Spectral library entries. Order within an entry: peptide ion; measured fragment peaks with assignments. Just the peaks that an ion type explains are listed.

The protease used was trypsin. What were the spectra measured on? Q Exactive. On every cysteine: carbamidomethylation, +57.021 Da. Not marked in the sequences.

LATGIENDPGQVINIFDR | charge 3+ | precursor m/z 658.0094
1. mz: 155.080, y: 8, assignment: internal-PG
2. mz: 157.132, y: 15, assignment: a2
3. mz: 173.090, y: 7, assignment: internal-AT
4. mz: 175.118, y: 47, assignment: y1
5. mz: 185.127, y: 18, assignment: b2
6. mz: 200.138, y: 21, assignment: internal-QV-CO
7. mz: 228.132, y: 22, assignment: internal-QV
8. mz: 283.138, y: 38, assignment: internal-PGQ
9. mz: 290.143, y: 12, assignment: y2
10. mz: 315.200, y: 7, assignment: a4
11. mz: 325.185, y: 12, assignment: b4-H2O
12. mz: 343.195, y: 14, assignment: b4
13. mz: 382.205, y: 7, assignment: internal-PGQV
14. mz: 420.185, y: 11, assignment: y3-NH3
15. mz: 428.283, y: 9, assignment: a5
16. mz: 437.211, y: 41, assignment: y3
17. mz: 456.277, y: 13, assignment: b5
18. mz: 550.296, y: 27, assignment: y4
19. mz: 585.320, y: 7, assignment: b6
20. mz: 647.310, y: 13, assignment: y5-NH3
21. mz: 664.335, y: 100, assignment: y5
22. mz: 777.419, y: 92, assignment: y6
23. mz: 796.374, y: 11, assignment: b8-H2O
24. mz: 814.385, y: 25, assignment: b8
25. mz: 876.488, y: 49, assignment: y7
26. mz: 968.451, y: 8, assignment: b10
27. mz: 1061.571, y: 12, assignment: y9
28. mz: 1079.502, y: 6, assignment: b11-NH3
29. mz: 1096.522, y: 14, assignment: b11
30. mz: 1158.612, y: 17, assignment: y10
Confidence: 99%

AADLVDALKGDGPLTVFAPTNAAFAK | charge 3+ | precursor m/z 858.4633
1. mz: 201.122, y: 18, assignment: y2-NH3
2. mz: 219.148, y: 7, assignment: internal-VF-CO
3. mz: 229.116, y: 11, assignment: internal-DL
4. mz: 247.142, y: 5, assignment: internal-VF
5. mz: 258.106, y: 70, assignment: b3
6. mz: 286.137, y: 6, assignment: internal-VDA
7. mz: 295.137, y: 5, assignment: internal-PTN-H2O
8. mz: 300.152, y: 10, assignment: internal-ADL
9. mz: 313.148, y: 9, assignment: internal-PTN
10. mz: 328.184, y: 6, assignment: internal-DLV
11. mz: 343.195, y: 26, assignment: a4
12. mz: 365.215, y: 15, assignment: y3
13. mz: 371.189, y: 33, assignment: b4
14. mz: 384.185, y: 15, assignment: internal-APTN
15. mz: 399.222, y: 11, assignment: internal-ADLV
16. mz: 410.218, y: 10, assignment: y8 2+
17. mz: 436.252, y: 12, assignment: y4
18. mz: 442.266, y: 12, assignment: a5
19. mz: 455.222, y: 15, assignment: internal-PTNAA
20. mz: 470.255, y: 18, assignment: b5
21. mz: 507.288, y: 7, assignment: y5
22. mz: 602.291, y: 12, assignment: internal-PTNAAF
23. mz: 621.330, y: 9, assignment: y6
24. mz: 656.313, y: 13, assignment: b7
25. mz: 710.372, y: 8, assignment: b15-H2O 2+
26. mz: 722.376, y: 8, assignment: y7
27. mz: 769.403, y: 12, assignment: b8
28. mz: 819.430, y: 100, assignment: y8
29. mz: 890.468, y: 43, assignment: y9
30. mz: 968.500, y: 6, assignment: b20-NH3 2+
31. mz: 1037.533, y: 64, assignment: y10
32. mz: 1052.552, y: 6, assignment: y21 2+
33. mz: 1069.543, y: 11, assignment: b11
34. mz: 1126.570, y: 13, assignment: b12
35. mz: 1136.609, y: 15, assignment: y11
36. mz: 1419.727, y: 9, assignment: b15-H2O
Confidence: 90%

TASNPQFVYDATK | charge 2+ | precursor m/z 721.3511
1. mz: 155.081, y: 6, assignment: b2-H2O
2. mz: 173.091, y: 73, assignment: b2
3. mz: 184.071, y: 10, assignment: internal-SN-H2O
4. mz: 198.123, y: 6, assignment: internal-PQ-CO
5. mz: 202.081, y: 20, assignment: internal-SN
6. mz: 226.117, y: 44, assignment: internal-PQ
7. mz: 242.112, y: 19, assignment: b3-H2O
8. mz: 248.159, y: 13, assignment: y2
9. mz: 260.122, y: 13, assignment: b3
10. mz: 319.195, y: 20, assignment: y3
11. mz: 350.133, y: 5, assignment: internal-YDA
12. mz: 356.155, y: 21, assignment: b4-H2O
13. mz: 373.186, y: 25, assignment: internal-PQF
14. mz: 434.224, y: 16, assignment: y4
15. mz: 472.256, y: 14, assignment: internal-PQFV
16. mz: 526.255, y: 5, assignment: y9-NH3 2+
17. mz: 534.768, y: 33, assignment: y9 2+
18. mz: 597.283, y: 43, assignment: y5
19. mz: 696.353, y: 26, assignment: y6
20. mz: 750.341, y: 12, assignment: internal-PQFVYD
21. mz: 843.422, y: 52, assignment: y7
22. mz: 954.454, y: 12, assignment: y8-NH3
23. mz: 971.475, y: 15, assignment: y8
24. mz: 1068.531, y: 100, assignment: y9
25. mz: 1269.611, y: 18, assignment: y11
Confidence: 99%

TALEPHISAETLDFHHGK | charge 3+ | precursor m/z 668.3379
1. mz: 173.091, y: 72, assignment: b2
2. mz: 187.107, y: 100, assignment: y2-NH3
3. mz: 204.133, y: 15, assignment: y2
4. mz: 268.164, y: 16, assignment: b3-H2O
5. mz: 284.123, y: 37, assignment: internal-AET-H2O
6. mz: 286.174, y: 15, assignment: b3
7. mz: 302.134, y: 29, assignment: internal-AET
8. mz: 341.191, y: 36, assignment: y3
9. mz: 348.202, y: 9, assignment: internal-PHI
10. mz: 478.248, y: 19, assignment: y4
11. mz: 625.314, y: 8, assignment: y5
12. mz: 740.348, y: 28, assignment: y6
13. mz: 794.894, y: 41, assignment: y14 2+
14. mz: 915.960, y: 15, assignment: y16 2+
15. mz: 1241.585, y: 35, assignment: y11
16. mz: 1354.673, y: 26, assignment: y12
Confidence: 99%

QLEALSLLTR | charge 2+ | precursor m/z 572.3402
1. mz: 157.133, y: 3, assignment: internal-AL-CO
2. mz: 158.092, y: 5, assignment: y1-NH3
3. mz: 173.127, y: 5, assignment: internal-LS-CO
4. mz: 175.118, y: 23, assignment: y1
5. mz: 183.112, y: 2, assignment: internal-LS-H2O
6. mz: 185.127, y: 3, assignment: internal-AL
7. mz: 187.143, y: 7, assignment: internal-LT-CO
8. mz: 197.128, y: 47, assignment: internal-LT-H2O
9. mz: 199.180, y: 13, assignment: internal-LL-CO
10. mz: 201.086, y: 14, assignment: internal-EA
11. mz: 201.121, y: 10, assignment: internal-LS
12. mz: 214.154, y: 43, assignment: a2
13. mz: 215.138, y: 8, assignment: internal-LT
14. mz: 224.138, y: 27, assignment: b2-H2O
15. mz: 225.122, y: 24, assignment: b2-NH3
16. mz: 227.175, y: 5, assignment: internal-LL
17. mz: 242.149, y: 14, assignment: b2
18. mz: 243.132, y: 5, assignment: internal-LE
19. mz: 259.139, y: 10, assignment: y2-NH3
20. mz: 276.164, y: 11, assignment: y2
21. mz: 314.169, y: 2, assignment: internal-LEA
22. mz: 353.179, y: 14, assignment: b3-H2O
23. mz: 354.164, y: 47, assignment: b3-NH3
24. mz: 371.191, y: 8, assignment: b3
25. mz: 372.222, y: 5, assignment: y3-NH3
26. mz: 389.250, y: 16, assignment: y3
27. mz: 424.216, y: 9, assignment: b4-H2O
28. mz: 425.201, y: 21, assignment: b4-NH3
29. mz: 502.331, y: 18, assignment: y4
30. mz: 537.299, y: 3, assignment: b5-H2O
31. mz: 563.332, y: 23, assignment: parent-H2O 2+
32. mz: 589.364, y: 93, assignment: y5
33. mz: 624.335, y: 2, assignment: b6-H2O
34. mz: 702.447, y: 53, assignment: y6
35. mz: 737.417, y: 2, assignment: b7-H2O
36. mz: 773.484, y: 61, assignment: y7
37. mz: 884.523, y: 11, assignment: y8-H2O
38. mz: 902.526, y: 100, assignment: y8
39. mz: 1015.613, y: 9, assignment: y9
Confidence: 99%

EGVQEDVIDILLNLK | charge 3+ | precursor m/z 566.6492
1. mz: 169.059, y: 3, assignment: b2-H2O
2. mz: 187.070, y: 14, assignment: b2
3. mz: 199.178, y: 18, assignment: internal-IL-CO
4. mz: 200.138, y: 21, assignment: internal-VQ-CO
5. mz: 201.122, y: 61, assignment: internal-ID-CO
6. mz: 227.173, y: 28, assignment: internal-IL
7. mz: 228.133, y: 50, assignment: internal-VQ
8. mz: 229.117, y: 65, assignment: internal-ID
9. mz: 242.183, y: 3, assignment: y2-H2O
10. mz: 245.075, y: 10, assignment: internal-ED
11. mz: 258.107, y: 23, assignment: internal-QE
12. mz: 260.195, y: 30, assignment: y2
13. mz: 268.127, y: 23, assignment: b3-H2O
14. mz: 285.154, y: 17, assignment: internal-GVQ
15. mz: 286.137, y: 9, assignment: b3
16. mz: 341.216, y: 48, assignment: internal-LLN
17. mz: 342.198, y: 48, assignment: internal-IDI
18. mz: 344.141, y: 7, assignment: internal-EDV
19. mz: 355.123, y: 13, assignment: internal-QED-H2O
20. mz: 357.211, y: 22, assignment: y3-NH3
21. mz: 373.133, y: 37, assignment: internal-QED
22. mz: 374.237, y: 65, assignment: y3
23. mz: 396.185, y: 33, assignment: b4-H2O
24. mz: 414.194, y: 17, assignment: b4
25. mz: 454.297, y: 12, assignment: internal-ILLN
26. mz: 455.282, y: 13, assignment: internal-IDIL
27. mz: 470.295, y: 12, assignment: y4-NH3
28. mz: 472.200, y: 11, assignment: internal-VQED
29. mz: 487.320, y: 100, assignment: y4
30. mz: 525.225, y: 19, assignment: b5-H2O
31. mz: 543.234, y: 12, assignment: b5
32. mz: 600.403, y: 97, assignment: y5
33. mz: 640.252, y: 37, assignment: b6-H2O
34. mz: 658.262, y: 44, assignment: b6
35. mz: 713.487, y: 45, assignment: y6
36. mz: 729.336, y: 11, assignment: a7
37. mz: 739.320, y: 18, assignment: b7-H2O
38. mz: 757.329, y: 49, assignment: b7
39. mz: 811.492, y: 4, assignment: y7-NH3
40. mz: 828.511, y: 97, assignment: y7
41. mz: 941.596, y: 18, assignment: y8
42. mz: 985.440, y: 14, assignment: b9
Confidence: 99%